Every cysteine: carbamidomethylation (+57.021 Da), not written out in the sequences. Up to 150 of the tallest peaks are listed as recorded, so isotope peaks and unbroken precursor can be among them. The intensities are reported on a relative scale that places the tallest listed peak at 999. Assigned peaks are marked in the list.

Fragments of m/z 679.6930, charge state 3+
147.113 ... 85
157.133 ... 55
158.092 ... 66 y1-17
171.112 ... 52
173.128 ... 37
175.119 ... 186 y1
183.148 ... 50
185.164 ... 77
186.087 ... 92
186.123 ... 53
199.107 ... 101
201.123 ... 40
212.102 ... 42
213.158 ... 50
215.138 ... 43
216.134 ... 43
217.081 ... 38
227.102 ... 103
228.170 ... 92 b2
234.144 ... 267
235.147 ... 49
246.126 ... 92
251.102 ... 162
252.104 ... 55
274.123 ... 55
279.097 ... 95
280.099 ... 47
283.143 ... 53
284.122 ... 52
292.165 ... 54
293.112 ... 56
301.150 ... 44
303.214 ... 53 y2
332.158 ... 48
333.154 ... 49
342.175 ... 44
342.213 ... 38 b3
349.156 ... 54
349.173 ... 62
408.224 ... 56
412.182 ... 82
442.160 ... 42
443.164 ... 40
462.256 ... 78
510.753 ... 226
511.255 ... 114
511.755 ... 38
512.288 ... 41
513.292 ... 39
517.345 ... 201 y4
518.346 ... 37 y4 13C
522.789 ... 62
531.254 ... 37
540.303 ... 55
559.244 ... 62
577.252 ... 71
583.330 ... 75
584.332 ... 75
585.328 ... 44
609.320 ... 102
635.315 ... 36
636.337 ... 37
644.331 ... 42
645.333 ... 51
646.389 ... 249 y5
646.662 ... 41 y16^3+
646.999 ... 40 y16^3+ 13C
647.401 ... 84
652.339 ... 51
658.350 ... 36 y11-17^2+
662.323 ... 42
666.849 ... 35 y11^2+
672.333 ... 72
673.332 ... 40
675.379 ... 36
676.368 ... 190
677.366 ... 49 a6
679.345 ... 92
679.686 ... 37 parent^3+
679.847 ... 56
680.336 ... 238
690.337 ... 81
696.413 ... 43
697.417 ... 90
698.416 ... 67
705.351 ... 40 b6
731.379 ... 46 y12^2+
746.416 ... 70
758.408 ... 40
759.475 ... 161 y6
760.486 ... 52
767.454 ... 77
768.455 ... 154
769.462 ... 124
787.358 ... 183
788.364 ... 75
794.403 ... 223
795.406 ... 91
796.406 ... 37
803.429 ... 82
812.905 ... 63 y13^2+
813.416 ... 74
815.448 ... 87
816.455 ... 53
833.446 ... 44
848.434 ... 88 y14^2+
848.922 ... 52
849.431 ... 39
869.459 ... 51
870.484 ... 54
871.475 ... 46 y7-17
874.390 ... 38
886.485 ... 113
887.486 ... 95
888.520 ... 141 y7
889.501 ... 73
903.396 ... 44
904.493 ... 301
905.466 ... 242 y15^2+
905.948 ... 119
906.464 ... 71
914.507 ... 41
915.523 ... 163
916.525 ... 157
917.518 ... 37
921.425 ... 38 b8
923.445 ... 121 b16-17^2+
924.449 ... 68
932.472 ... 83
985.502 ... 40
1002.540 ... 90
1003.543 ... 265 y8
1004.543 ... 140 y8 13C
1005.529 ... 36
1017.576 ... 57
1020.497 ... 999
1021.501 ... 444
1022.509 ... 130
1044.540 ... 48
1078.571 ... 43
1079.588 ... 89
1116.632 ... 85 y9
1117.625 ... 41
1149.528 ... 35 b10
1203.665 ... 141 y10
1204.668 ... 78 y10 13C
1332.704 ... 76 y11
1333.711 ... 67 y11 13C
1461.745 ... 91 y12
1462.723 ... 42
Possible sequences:
- VKNAYEESLDQ(+0.98)LETLKR [0.90]
Monoisotopic mass: 2036.0426 Da
Precursor error: +7.1 ppm
Bonds covered: 15 of 16
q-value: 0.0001
From protein: Myosin-4 (Myh4, Q5SX39)
Species: Mus musculus
Neutral mass: 2036.057 Da

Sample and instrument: The sample comes from Mus musculus. Digestion was done with trypsin. The fragmentation method was HCD, and the measurements were made on Q Exactive HF.